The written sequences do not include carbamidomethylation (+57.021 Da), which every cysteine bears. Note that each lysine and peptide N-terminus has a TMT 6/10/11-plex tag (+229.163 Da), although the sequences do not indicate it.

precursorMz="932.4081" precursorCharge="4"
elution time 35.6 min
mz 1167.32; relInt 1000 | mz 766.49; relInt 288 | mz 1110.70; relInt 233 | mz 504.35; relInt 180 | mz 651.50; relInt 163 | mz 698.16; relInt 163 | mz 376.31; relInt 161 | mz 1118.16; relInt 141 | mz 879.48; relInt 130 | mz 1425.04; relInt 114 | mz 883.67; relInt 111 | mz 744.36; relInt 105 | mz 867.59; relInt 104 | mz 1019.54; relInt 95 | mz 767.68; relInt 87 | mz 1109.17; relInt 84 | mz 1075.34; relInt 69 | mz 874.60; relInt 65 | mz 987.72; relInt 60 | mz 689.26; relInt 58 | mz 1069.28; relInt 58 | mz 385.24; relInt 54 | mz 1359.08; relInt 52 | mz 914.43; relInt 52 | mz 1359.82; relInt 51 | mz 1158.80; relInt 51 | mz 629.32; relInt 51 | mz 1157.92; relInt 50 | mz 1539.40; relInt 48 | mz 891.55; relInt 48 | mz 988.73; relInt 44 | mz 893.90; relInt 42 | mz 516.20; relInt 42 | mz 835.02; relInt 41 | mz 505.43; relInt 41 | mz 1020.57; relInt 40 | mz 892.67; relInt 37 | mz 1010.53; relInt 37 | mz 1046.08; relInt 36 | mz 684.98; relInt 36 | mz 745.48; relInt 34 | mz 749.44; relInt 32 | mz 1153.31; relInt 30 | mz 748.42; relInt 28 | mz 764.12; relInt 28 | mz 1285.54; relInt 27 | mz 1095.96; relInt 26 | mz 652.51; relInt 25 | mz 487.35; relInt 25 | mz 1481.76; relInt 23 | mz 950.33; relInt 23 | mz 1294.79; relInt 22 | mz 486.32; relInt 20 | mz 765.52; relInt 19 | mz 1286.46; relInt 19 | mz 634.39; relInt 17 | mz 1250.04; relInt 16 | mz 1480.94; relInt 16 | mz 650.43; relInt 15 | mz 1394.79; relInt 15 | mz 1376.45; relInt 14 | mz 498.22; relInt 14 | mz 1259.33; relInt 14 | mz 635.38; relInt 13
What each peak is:
y1: 376.31
y2-H2O: 486.32
y2-NH3: 487.35
y2: 504.35
y2 isotope: 505.43
y3: 651.50
y3 isotope: 652.51
b10²⁺: 684.98
y10²⁺: 698.16
y4-H2O: 748.42
y4-NH3: 749.44
b12²⁺: 764.12
y4: 766.49
y4 isotope: 767.68
y5: 879.48
y6: 1010.53
b16²⁺: 1046.08
b17²⁺: 1110.70
b18-H3PO4²⁺: 1118.16
b18²⁺: 1167.32
b21-H2O²⁺: 1285.54
b21²⁺: 1294.79
b22²⁺: 1359.08
y10: 1394.79
b23²⁺ or y22-H2O²⁺: 1425.04
Top candidate: VLSGNCNHQEGTS[Phospho]S[Phospho]DDELPSAEMIDFQK [weak, 45%]; alternatively VLS[Phospho]GNCNHQEGTS[Phospho]SDDELPSAEMIDFQK [very weak, 15%]; alternatively VLS[Phospho]GNCNHQEGTSS[Phospho]DDELPSAEMIDFQK [very weak, 10%]; alternatively VLSGNCNHQEGT[Phospho]S[Phospho]SDDELPSAEMIDFQK [very weak, 10%]
Localization is not certain.
Observed mass: 3725.603 Da

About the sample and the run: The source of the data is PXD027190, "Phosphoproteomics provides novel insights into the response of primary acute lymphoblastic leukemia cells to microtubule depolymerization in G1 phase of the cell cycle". This one is from Homo sapiens. Digestion: trypsin. Instrument for these spectra: Orbitrap Fusion Lumos. The fragment scans are low resolution (about ±0.5 m/z).